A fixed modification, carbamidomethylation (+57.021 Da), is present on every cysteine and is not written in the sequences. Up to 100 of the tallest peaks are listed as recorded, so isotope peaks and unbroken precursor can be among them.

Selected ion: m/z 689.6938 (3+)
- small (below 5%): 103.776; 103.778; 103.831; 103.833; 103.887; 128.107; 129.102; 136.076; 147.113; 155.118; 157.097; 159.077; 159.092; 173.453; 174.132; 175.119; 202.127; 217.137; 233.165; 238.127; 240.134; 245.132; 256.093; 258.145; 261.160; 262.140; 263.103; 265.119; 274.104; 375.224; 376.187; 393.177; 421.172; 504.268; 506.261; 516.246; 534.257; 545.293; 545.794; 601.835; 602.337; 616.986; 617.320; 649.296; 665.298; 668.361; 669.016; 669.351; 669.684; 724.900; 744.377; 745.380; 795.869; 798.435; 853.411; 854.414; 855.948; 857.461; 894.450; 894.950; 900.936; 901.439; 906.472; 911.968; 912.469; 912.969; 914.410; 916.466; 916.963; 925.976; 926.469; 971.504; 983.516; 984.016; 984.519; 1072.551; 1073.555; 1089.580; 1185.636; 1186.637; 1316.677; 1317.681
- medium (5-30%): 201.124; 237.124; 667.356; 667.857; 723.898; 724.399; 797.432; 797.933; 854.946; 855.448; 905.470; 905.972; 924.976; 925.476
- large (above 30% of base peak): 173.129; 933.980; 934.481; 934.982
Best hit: TVGTDFIMITNISQTNRR (99%)
Mods: none; Mass error: +0.8 ppm; Explained intensity: 90%; Cleavages seen: 10 of 17; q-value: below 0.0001; Taxon: Sulfurospirillum multivorans; Observed mass: 2066.060 Da
Ion assignments:
- y1 +R, 175.119
- y9, 1089.580
- y9++, 545.293
- y10++ +I, 601.835
- y11++ +M, 667.356
- y12++ +I, 723.898
- y13++ +F, 797.432
- y14++ +D, 854.946
- y15++ +T, 905.470
- y16++ +G, 933.980
- y17++ +V, 983.516
- b2 +TV, 201.124
- b3 +G, 258.145
- y6-NH3, 744.377
- y7-NH3, 857.461
- y8-NH3, 971.504
- y9-NH3, 1072.551
- y10-NH3, 1185.636
- y11-NH3, 1316.677
- y16-H2O++, 924.976
- b3-H2O, 240.134
- a2, 173.129
- VG-CO internal, 129.102
- VG internal, 157.097
- GT internal, 159.077
- IM-CO internal, 217.137
- FI-CO internal, 233.165
- IM internal, 245.132
- GTD-H2O internal, 256.093
- FI internal, 261.160
- DF internal, 263.103
- GTD internal, 274.104
- DFI internal, 376.187
- GTDF internal, 421.172
- a2 M+1, 174.132
- b2 M+1, 202.127
- y9++ M+1, 545.794
- y10++ M+1, 602.337
- y11++ M+1, 667.857
- y11++ M+2, 668.361
- y12++ M+1, 724.399
- y12++ M+2, 724.900
- y6-NH3 M+1, 745.380
- y13++ M+1, 797.933
- y13++ M+2, 798.435
- y14++ M+1, 855.448
- y14++ M+2, 855.948
- y15++ M+1, 905.972
- y15++ M+2, 906.472
- y16-H2O++ M+1, 925.476
- y16-H2O++ M+2, 925.976
- y16++ M+1, 934.481
- y16++ M+2, 934.982
- y17++ M+1, 984.016
- y17++ M+2, 984.519
- y9-NH3 M+1, 1073.555
- y10-NH3 M+1, 1186.637
- y11-NH3 M+1, 1317.681

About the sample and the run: The study covers Sulfurospirillum multivorans and Sulfurospirillum cavolei NBRC 109482. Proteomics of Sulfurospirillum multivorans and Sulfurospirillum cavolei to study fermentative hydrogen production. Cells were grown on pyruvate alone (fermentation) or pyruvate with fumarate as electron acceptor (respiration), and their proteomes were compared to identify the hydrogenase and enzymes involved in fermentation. The sample: material: cells; extract: crude extract, short SDS gel cleanup. The enzyme used for digestion was trypsin. Note that the data were acquired on Orbitrap Fusion with HCD fragmentation.